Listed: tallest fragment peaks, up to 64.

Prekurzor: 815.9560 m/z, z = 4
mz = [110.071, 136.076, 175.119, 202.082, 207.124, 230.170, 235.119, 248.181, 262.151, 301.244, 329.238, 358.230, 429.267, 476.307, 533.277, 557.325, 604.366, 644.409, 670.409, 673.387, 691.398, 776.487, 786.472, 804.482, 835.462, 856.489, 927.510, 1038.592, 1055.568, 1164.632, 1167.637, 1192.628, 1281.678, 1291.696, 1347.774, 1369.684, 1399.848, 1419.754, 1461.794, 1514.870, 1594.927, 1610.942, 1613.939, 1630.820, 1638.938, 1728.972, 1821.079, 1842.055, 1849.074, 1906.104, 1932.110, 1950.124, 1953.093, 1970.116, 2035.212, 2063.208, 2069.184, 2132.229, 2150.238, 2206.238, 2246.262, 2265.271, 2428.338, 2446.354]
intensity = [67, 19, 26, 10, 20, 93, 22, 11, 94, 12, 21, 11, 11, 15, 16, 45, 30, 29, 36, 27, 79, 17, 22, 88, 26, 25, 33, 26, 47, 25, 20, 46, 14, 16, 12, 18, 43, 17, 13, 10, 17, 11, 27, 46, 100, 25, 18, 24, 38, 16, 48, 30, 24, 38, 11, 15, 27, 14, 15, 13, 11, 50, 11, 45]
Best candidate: [TMT6plex]-QAQIQEQHVQIDVDVSK[TMT6plex]PDLTAALR
Confidence in the match: 0.99
Next best: none close
PTMs: a TMT 6/10/11-plex tag on the N-terminus and a TMT 6/10/11-plex tag on K17
Error: +0.6 ppm
Bond coverage: 16 of 24
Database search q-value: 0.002
Species: Homo sapiens
Precursor neutral mass: 3259.795 Da
Termini: one end was not made by the enzyme
Order not shown by the fragments: Q5-E6, V15-K17, P18-D19, L20-L24
Annotation: y1 (175.12), y6 (644.41), y8 (856.49), y11 (1399.85), y12 (1514.87), y13 (1613.94), y14 (1728.97), y15 (1842.06), y16 (1970.12), y17 (2069.18), y18 (2206.24), b1 (358.23), b2 (429.27), b3 (557.33), b4 (670.41), b6 (927.51), b7 (1055.57), b8 (1192.63), b9 (1291.70), b10 (1419.75), y16-NH3 (1953.09), a8 (1164.63), Imm-H (110.07), cleaved tag (230.17)

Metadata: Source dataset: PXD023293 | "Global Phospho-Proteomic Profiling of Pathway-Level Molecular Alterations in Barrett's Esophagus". The material is from Homo sapiens. Sample conditions: material: esophageal biopsy; multiplexed: Barrett's esophagus, paired adjacent normal and non-Barrett's control biopsies. Digestion enzyme: trypsin. Instrument = Q Exactive HF-X. The software merged each recognised isotope cluster into one peak at charge 1.